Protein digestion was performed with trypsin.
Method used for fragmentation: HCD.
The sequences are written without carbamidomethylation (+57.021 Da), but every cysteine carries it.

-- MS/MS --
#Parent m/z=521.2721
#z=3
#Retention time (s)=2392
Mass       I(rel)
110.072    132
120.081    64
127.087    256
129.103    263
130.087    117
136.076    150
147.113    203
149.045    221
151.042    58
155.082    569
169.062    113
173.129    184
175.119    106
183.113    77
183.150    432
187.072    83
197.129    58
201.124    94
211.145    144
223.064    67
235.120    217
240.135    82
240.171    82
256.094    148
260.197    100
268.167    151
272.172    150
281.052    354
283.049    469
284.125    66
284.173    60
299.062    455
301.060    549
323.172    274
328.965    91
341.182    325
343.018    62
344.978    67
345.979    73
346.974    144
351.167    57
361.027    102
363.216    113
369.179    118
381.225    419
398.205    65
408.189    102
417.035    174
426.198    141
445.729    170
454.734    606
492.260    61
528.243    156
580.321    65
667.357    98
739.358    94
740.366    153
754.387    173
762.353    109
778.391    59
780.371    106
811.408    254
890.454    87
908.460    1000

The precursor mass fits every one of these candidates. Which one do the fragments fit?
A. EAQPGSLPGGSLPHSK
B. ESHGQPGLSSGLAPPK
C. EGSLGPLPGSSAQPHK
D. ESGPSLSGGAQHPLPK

It is C, EGSLGPLPGSSAQPHK. b and y ions matched to peaks: 2 for A, 1 for B, 10 for C and 1 for D.

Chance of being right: 99%
Annotated peaks:
  147.113 y1 +K
  284.173 y2 +H
  381.225 y3 +P
  580.321 y5 +AQ
  667.357 y6 +S
  754.387 y7 +S
  811.408 y8 +G
  908.460 y9 +P
  454.734 y9++
  187.072 b2 +EG
  129.103 y1-H2O
  130.087 y1-NH3
  363.216 y3-H2O
  492.260 y4-NH3
  890.454 y9-H2O
  445.729 y9-H2O++
  169.062 b2-H2O
  256.094 b3-H2O
  369.179 b4-H2O
  426.198 b5-H2O
  268.167 int(LGP)
  528.243 int(PGSSAQ)
  110.072 immonium H